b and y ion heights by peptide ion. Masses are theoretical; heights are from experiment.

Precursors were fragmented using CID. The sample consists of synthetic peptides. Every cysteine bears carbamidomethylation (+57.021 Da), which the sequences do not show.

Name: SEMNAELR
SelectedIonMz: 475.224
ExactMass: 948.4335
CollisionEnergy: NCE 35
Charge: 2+
ions:
  175.119: 500  # y1
  217.082: 3999  # b2
  288.203: 1200  # y2
  348.122: 800  # b3
  367.187: 1899  # y6++
  417.246: 1999  # y3
  431.708: 300  # y7++
  462.165: 700  # b4
  488.283: 1899  # y4
  533.202: 700  # b5
  602.326: 3701  # y5
  662.245: 400  # b6
  733.366: 9999  # y6
  775.329: 400  # b7

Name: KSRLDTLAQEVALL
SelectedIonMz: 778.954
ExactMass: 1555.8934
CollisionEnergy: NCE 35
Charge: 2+
ions:
  443.261: 100  # b8++
  507.291: 200  # b9++
  544.334: 200  # y5
  571.812: 800  # b10++
  600.346: 900  # b5
  621.346: 2300  # b11++
  656.865: 5000  # b12++
  672.393: 200  # y6
  701.394: 100  # b6
  713.407: 9999  # b13++
  743.430: 200  # y7
  814.478: 800  # b7
  885.515: 700  # b8
  957.562: 200  # y9
  1013.574: 500  # b9
  1142.616: 400  # b10
  1241.685: 300  # b11
  1312.722: 200  # b12
  1428.806: 100  # y13

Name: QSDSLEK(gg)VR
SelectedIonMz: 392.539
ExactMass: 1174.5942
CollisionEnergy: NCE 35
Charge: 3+
ions:
  137.597: 100  # y2++
  175.119: 2700  # y1
  216.098: 300  # b2
  258.666: 9999  # y3++
  274.187: 6899  # y2
  323.188: 5600  # y4++
  331.125: 1600  # b3
  379.730: 2700  # y5++
  418.157: 1100  # b4
  423.246: 4799  # y6++
  451.714: 900  # b7++
  480.759: 3501  # y7++
  501.249: 800  # b8++
  516.325: 7099  # y3
  524.275: 2199  # y8++
  531.241: 5898  # b5
  645.368: 3100  # y4
  660.284: 700  # b6

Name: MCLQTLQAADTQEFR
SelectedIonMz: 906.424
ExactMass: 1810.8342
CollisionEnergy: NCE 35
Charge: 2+
ions:
  292.078: 1100  # b2
  322.187: 1300  # y2
  405.162: 1200  # b3
  451.230: 1800  # y3
  469.222: 100  # y8++
  533.221: 2199  # b4
  579.289: 2099  # y4
  634.269: 700  # b5
  640.318: 200  # y11++
  680.336: 4299  # y5
  704.347: 1000  # y12++
  747.353: 3701  # b6
  760.889: 1600  # y13++
  795.363: 7797  # y6
  840.904: 600  # y14++
  866.400: 8700  # y7
  875.411: 3899  # b7
  937.437: 8998  # y8
  946.448: 2800  # b8
  1017.486: 3100  # b9
  1065.496: 9999  # y9
  1132.513: 1400  # b10
  1178.580: 3100  # y10
  1233.560: 1000  # b11
  1279.628: 4199  # y11
  1361.619: 400  # b12
  1407.686: 1999  # y12
  1490.661: 1700  # b13
  1520.770: 500  # y13
  1637.730: 600  # b14

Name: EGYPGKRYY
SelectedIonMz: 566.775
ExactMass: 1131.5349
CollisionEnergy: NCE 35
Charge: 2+
ions:
  187.071: 357  # b2
  345.145: 357  # y2
  350.135: 714  # b3
  392.211: 9999  # y6++
  473.743: 2142  # y7++
  476.238: 1786  # b8++
  501.246: 1071  # y3
  502.253: 4284  # y8++
  629.341: 357  # y4
  686.362: 1786  # y5
  783.415: 9999  # y6